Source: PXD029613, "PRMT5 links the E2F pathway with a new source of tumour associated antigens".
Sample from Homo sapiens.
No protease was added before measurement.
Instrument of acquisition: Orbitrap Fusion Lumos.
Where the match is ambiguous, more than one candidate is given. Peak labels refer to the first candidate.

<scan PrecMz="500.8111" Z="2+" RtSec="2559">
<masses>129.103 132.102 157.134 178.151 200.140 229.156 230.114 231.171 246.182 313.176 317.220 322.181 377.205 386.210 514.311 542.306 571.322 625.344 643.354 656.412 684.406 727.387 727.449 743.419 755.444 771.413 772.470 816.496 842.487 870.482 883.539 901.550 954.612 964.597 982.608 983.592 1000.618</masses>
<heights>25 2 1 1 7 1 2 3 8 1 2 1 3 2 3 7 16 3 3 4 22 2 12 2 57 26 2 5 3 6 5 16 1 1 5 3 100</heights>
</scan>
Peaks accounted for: y2-NH3 (229.156), y2 (246.182), y3 (317.220), b5 (571.322), a6 (656.412), b6 (684.406), a7 (727.449), b7 (755.444), b8 (883.539), precursor (1000.618)
Putative IDs:
- RTLAEIAKV [near certain]
Explained intensity: 63%
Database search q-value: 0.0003
From protein: Non-POU domain-containing octamer-binding protein (NONO, Q15233)
Residues: 119-127
Protein's organism: Homo sapiens
Observed mass: 999.608 Da
Order not fixed by the main ion series: R1-E5